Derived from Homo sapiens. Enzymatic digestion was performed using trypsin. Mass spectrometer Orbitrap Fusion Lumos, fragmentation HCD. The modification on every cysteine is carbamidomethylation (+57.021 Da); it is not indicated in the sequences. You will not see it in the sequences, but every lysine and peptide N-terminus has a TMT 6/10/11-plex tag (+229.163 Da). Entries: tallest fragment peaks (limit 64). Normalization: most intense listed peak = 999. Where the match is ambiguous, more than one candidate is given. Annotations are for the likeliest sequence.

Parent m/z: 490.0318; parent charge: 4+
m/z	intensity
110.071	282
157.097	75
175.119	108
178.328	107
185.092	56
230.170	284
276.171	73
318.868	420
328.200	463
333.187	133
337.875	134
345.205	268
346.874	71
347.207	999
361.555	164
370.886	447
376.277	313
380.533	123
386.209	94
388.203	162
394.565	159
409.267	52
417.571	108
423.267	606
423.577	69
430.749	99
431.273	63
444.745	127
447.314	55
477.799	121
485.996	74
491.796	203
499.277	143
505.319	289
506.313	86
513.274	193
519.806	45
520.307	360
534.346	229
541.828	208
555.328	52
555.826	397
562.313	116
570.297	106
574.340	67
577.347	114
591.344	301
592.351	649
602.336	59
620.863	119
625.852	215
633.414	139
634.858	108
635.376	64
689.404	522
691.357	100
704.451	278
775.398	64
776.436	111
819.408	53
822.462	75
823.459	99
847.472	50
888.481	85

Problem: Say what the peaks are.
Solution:
  376.28 y_1
  505.32 y_2
  592.35 y_3
  689.40 y_4
  345.21 y_4^2+
  776.44 y_5
  847.47 y_6
  423.27 b_5^2+
  491.80 b_6^2+
  328.20 b_6^3+
  520.31 b_7^2+
  347.21 b_7^3+
  555.83 b_8^2+
  370.89 b_8^3+
  591.34 b_9^2+
  394.57 b_9^3+
  634.86 b_10^2+
  423.58 b_10^3+
  574.34 y_3-18
  625.85 b_10-18^2+
  157.10 internal SP-28
  185.09 internal SP
  110.07 H immonium
  230.17 intact tag

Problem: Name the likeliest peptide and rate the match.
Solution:
1) GSKGGHGAASPSEK (0.99)